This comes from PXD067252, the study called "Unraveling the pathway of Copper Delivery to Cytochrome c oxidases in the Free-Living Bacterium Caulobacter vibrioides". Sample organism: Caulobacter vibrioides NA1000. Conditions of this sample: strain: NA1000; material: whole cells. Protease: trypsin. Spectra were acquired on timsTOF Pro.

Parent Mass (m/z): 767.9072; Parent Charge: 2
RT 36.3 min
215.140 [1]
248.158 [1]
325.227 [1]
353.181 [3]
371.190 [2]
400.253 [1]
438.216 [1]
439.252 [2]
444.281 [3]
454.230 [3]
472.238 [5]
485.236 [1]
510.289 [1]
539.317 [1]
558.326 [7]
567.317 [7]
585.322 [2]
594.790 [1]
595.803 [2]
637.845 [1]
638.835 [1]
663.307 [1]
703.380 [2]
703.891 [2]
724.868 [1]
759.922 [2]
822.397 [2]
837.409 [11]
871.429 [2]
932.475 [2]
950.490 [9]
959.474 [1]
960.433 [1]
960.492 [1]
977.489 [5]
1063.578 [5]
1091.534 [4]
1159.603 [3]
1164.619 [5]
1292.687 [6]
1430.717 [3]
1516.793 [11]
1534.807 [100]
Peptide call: EIQTILAADNPVTK with a sodium ion in place of a proton (+21.982 Da); the site is not settled, 0.90
Protein: N-succinylarginine dihydrolase 1 (astB1, Q9AAL4) | Residues: 324-337 | Protein's organism: Caulobacter vibrioides
Assignments: a(2) = 215.140, y(2) = 248.158, b(3)-18 = 353.181, b(3) = 371.190, y(4) = 444.281, b(4)-18 = 454.230, b(4) = 472.238, y(5) = 558.326, b(5)-18 = 567.317, b(5) = 585.322, y(12)-18^2 = 637.845, y(13)^2 = 703.380, y(8) = 837.409, y(9)-18 = 932.475, y(9) = 950.490, b(9)-18 = 959.474, b(9) = 977.489, y(10) = 1063.578, b(10) = 1091.534, y(11) = 1164.619, y(12) = 1292.687, p = 1534.807